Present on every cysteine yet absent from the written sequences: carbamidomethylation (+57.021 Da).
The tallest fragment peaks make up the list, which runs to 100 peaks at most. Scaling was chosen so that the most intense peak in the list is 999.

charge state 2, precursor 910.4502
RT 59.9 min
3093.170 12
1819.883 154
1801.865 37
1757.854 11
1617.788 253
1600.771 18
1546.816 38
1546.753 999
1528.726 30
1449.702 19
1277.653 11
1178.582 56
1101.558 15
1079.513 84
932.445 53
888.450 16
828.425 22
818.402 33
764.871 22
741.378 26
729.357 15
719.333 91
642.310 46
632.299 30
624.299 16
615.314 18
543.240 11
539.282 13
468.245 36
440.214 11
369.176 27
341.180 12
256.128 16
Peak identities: 632.30: y6, 719.33: y7, 818.40: y8, 932.45: y9, 1079.51: y10, 1178.58: y11, 1277.65: y12, 1449.70: y14, 1546.75: y15, 1617.79: y16, 543.24: b6, 642.31: b7, 741.38: b8, 888.45: b9, 1101.56: b11, 764.87: y15-H2O++, 1600.77: y16-NH3, 256.13: b3-H2O, 624.30: b7-H2O, 1819.88: p, 369.18: internal PN[+0.9840]GV, 468.25: internal PN[+0.9840]GVV, 615.31: internal PN[+0.9840]GVVF
Ranked matches: {"TTAPN[+0.9840]GVVFNVSGNQDAK": 0.98}
Modifications: deamidation on N5
Chemical formula: C77H122N22O29
Calculated mass: 1818.8748 Da
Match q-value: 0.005
Protein's organism: Schizosaccharomyces pombe
Precursor neutral mass: 1818.886 Da
Residues the ladder does not order: N5-G6, G13-K18

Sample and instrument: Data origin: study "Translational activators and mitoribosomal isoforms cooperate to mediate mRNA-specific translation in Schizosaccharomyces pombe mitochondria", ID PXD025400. The analysed material came from Schizosaccharomyces pombe 927. Anti-cMyc immunoprecipitation from mitochondria (Mg2+), short SDS-PAGE migration, Coomassie staining, in-gel trypsin digestion; nanoElute C18 Aurora column 100 min gradient, timsTOF Pro PASEF DDA, m/z 100-1700. Sample details: material: mitochondria; extract: anti-cMyc immunoprecipitate. Cleaved with trypsin. The data come from timsTOF Pro.